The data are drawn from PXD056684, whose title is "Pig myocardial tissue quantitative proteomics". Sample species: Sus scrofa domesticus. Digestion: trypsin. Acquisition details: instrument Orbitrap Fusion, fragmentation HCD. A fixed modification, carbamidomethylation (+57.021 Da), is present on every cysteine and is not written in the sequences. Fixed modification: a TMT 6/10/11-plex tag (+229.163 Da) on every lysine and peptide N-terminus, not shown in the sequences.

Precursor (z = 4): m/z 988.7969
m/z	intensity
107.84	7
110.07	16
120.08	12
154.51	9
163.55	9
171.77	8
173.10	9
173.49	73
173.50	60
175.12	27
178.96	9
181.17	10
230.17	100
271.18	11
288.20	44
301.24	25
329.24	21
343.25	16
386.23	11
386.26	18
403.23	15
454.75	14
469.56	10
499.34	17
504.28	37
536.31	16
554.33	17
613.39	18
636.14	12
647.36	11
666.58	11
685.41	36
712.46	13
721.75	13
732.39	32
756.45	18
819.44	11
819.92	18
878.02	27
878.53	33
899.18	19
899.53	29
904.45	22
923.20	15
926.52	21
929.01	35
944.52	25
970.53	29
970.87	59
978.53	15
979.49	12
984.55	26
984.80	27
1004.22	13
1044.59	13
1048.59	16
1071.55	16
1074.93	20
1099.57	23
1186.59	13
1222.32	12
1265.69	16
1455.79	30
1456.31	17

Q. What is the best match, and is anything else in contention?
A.
1. VGLGEATSVPGTVKPEDKLEAPELDLDSELR (confidence 0.99)

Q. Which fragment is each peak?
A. 175.12 y1, 288.20 y2, 504.28 y4, 732.39 y6, 1186.59 y10, 929.01 y14(2+), 1099.57 y17(2+), 970.53 y22(3+), 329.24 b1, 386.26 b2, 499.34 b3, 685.41 b5, 756.45 b6, 944.52 b8, 878.02 b14(2+), 1048.59 b17(2+), 899.18 b20(3+), 1222.32 b29(3+), 271.18 y2-17, 926.52 b8-18, 301.24 a1, 984.55 p-17(4+), 712.46 int PGTVK, 230.17 intact tag, 878.53 b14(2+) 13C, 970.87 y22(3+) 13C, 984.80 p-17(4+) 13C